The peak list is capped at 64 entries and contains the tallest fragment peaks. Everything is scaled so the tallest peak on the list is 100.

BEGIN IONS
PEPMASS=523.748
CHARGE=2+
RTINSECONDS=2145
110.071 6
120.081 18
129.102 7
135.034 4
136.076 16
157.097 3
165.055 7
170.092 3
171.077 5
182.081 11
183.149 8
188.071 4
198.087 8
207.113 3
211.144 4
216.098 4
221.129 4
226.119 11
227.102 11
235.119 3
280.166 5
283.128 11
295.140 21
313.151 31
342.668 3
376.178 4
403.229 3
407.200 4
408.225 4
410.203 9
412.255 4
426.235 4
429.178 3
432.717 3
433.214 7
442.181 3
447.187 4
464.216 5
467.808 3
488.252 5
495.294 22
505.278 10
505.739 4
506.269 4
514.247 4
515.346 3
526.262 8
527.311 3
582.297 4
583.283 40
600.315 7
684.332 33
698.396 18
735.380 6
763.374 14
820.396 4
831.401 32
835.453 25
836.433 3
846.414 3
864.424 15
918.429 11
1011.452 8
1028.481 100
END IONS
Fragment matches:
  120.081 Imm-F
  136.076 Imm-Y
  182.081 y(1)
  198.087 b(2)-H2O
  216.098 b(2)
  283.128 y(2)
  342.668 y(6)^2
  407.200 y(7)-H2O^2
  433.214 b(8)^2
  447.187 b(4)-NH3
  464.216 b(4)
  526.262 y(4)
  583.283 y(5)
  684.332 y(6)
  831.401 y(7)
  918.429 y(8)
Proposed sequence: QSFTGSRTY
Confidence: high, 99%
PTMs: none
Monoisotopic mass: 1045.4829 Da
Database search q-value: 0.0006
Protein match: Linker for activation of T-cells family member 2 (LAT2, Q9GZY6)
Location: 50-58
Protein's organism: Homo sapiens
Observed mass: 1045.481 Da

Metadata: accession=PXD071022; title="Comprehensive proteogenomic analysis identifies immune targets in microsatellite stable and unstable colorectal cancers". The sample originates from Homo sapiens. Experimental condition: material: primary tumor tissue (colon); clinical group: colorectal adenocarcinoma; extract: HLA class I peptides (W6/32 immunoprecipitation). Digestion enzyme: none used. Spectra were acquired on Orbitrap Ascend.